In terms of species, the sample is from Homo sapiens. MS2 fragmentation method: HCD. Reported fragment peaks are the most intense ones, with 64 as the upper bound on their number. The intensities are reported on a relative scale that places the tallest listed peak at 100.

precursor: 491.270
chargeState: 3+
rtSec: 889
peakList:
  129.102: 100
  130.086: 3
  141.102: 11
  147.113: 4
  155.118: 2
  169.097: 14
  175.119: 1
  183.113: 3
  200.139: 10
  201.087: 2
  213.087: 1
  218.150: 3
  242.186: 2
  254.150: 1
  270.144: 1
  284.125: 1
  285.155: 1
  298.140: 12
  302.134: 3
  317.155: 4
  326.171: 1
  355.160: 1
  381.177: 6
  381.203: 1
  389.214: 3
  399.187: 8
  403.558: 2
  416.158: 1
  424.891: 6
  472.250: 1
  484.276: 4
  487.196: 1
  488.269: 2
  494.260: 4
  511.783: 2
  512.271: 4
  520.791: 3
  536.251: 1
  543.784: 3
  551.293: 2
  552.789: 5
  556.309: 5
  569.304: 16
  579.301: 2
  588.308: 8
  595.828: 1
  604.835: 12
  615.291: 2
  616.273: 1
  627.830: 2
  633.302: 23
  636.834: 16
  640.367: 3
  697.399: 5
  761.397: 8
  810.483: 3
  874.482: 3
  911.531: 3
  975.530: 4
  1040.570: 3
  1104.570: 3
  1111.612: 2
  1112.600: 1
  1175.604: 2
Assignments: 129.102 [y1-H2O]; 633.302 [y6]; 636.834 [y12++]; 569.304 [y6-CH4SO]; 604.835 [y12-CH4SO++]; 298.140 [int. PAE]; 200.139 [b2]; 588.308 [y11++]; 399.187 [int. PAET]; 761.397 [y7]; 424.891 [y12+++]; 556.309 [y11-CH4SO++]; 697.399 [y7-CH4SO]; 552.789 [y10++]; 317.155 [y6++]; 512.271 [int. PAETL]; 147.113 [y1]; 975.530 [y9]; 520.791 [y10-CH4SO++]; 911.531 [y9-CH4SO]; 183.113 [b2-NH3]; 389.214 [y4]; 874.482 [y8]; 302.134 [int. AET]; 1104.570 [y10]; 130.086 [y1-NH3]; 810.483 [y8-CH4SO]; 543.784 [y10-H2O++]; 1040.570 [y10-CH4SO]; 218.150 [y2]; 640.367 [int. PAETLK]; 1175.604 [y11]; 1111.612 [y11-CH4SO]; 488.269 [y9++]; 627.830 [b12++]; 579.301 [y11-H2O++]; 284.125 [int. AET-H2O]; 472.250 [y5-CH4SO]; 616.273 [y6-NH3]; 416.158 [int. PM[Oxidation]GN]; 285.155 [y6-CH4SO++]; 381.203 [y7++]; 487.196 [int. PM[Oxidation]GNA]; 536.251 [y5]
Ranking:
1. AKPAETLKPM[Oxidation]GNAK - 99%
Modified residues: oxidation on M10; Chemical formula: C63H110N18O20S; Theoretical neutral mass: 1470.7864 Da; Bond coverage: 11 of 13; From protein: Myosin light chain kinase, smooth muscle (MYLK, Q15746); Residues: 1029-1042; Taxon: Homo sapiens; Observed mass: 1470.788 Da